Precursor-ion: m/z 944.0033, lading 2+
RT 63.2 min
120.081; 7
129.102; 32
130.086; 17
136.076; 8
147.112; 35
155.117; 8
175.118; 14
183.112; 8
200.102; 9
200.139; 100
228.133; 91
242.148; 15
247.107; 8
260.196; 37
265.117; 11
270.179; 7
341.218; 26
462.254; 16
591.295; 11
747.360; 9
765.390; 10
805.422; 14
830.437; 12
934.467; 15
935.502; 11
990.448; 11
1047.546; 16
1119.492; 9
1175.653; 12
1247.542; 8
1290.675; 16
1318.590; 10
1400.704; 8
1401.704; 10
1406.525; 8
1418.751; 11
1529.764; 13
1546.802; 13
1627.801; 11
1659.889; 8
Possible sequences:
#1 NIIQQDKLETLESDIK: 0.99
Modified residues: none; Intensity explained: 81%; Cleavages seen: 12 of 15; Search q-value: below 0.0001; From protein: Phosphatidylinositol 4-phosphate 3-kinase C2 domain-containing subunit alpha (Pik3c2a, Q61194); Protein positions: 857-872; Taxon: Mus musculus; Stretches of unproven order: N1-I2, T10-L11, S13-D14
Marked peaks: y1-H2O = 129.102, y1-NH3 = 130.086, y1 = 147.112, a2 = 200.139, b2 = 228.133, internal IQ = 242.148, y2 = 260.196, b3 = 341.218, y4 = 462.254, y5 = 591.295, y13-NH3(2+) = 765.390, y7 = 805.422, y14(2+) = 830.437, y8 = 934.467, precursor-NH3(2+) = 935.502, y9 = 1047.546, y10 = 1175.653, y11 = 1290.675, y12-H2O = 1400.704, y12-NH3 = 1401.704, y12 = 1418.751, y13-NH3 = 1529.764, y13 = 1546.802, b14 = 1627.801, y14 = 1659.889

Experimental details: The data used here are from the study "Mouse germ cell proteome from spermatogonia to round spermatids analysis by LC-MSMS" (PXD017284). The origin of the sample is Mus musculus. Digestion: trypsin. The instrument was Q Exactive HF, and the fragmentation method was HCD.